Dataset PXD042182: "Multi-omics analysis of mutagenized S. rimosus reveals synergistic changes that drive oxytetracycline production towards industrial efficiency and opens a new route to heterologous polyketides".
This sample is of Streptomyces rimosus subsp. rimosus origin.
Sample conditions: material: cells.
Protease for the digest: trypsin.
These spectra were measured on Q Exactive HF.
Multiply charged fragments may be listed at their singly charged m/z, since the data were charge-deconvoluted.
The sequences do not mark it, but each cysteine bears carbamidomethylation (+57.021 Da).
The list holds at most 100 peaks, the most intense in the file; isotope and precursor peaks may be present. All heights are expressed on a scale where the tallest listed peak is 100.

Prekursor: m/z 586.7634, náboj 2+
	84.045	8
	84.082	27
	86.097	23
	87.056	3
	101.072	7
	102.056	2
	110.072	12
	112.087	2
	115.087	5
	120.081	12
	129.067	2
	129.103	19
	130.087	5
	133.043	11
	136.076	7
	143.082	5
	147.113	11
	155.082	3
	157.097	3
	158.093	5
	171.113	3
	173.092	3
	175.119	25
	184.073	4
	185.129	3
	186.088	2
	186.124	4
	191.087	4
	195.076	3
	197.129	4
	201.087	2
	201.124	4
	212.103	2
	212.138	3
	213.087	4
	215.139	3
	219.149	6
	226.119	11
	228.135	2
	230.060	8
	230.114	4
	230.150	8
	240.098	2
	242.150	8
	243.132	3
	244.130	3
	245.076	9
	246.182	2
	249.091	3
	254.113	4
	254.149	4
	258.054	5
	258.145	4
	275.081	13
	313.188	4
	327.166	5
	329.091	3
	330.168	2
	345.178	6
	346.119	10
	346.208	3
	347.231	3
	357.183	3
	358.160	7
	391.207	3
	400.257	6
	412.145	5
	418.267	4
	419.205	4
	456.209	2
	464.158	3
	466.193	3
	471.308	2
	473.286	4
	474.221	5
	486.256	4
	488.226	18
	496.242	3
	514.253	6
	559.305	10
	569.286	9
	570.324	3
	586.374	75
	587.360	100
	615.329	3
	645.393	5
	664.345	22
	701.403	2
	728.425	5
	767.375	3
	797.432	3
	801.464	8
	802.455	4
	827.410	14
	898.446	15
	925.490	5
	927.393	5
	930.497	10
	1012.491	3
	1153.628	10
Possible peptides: {"CNAYSMTGLR": "firm"}
Calculated monoisotopic mass: 1171.5114 Da
Backbone bonds with an ion: 5 of 9
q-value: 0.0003
From protein: Actinorhodin polyketide putative beta-ketoacyl synthase 1 (SRIMR7_02395, A0ABY3YSM3)
Protein's organism: Streptomyces rimosus
Residues whose order the peaks leave open: S5-L9
Fragment ions: immonium L/I at 86.097; immonium N at 87.056; immonium R-NH3 at 112.087; a1 at 133.043; immonium Y at 136.076; y1-NH3 at 158.093; y1 at 175.119; b2-NH3 at 258.054; b2 at 275.081; b3-NH3 at 329.091; b3 at 346.119; y5-H2O at 559.305; y6 at 664.345; y7 at 827.410; y8 at 898.446; y9 at 1012.491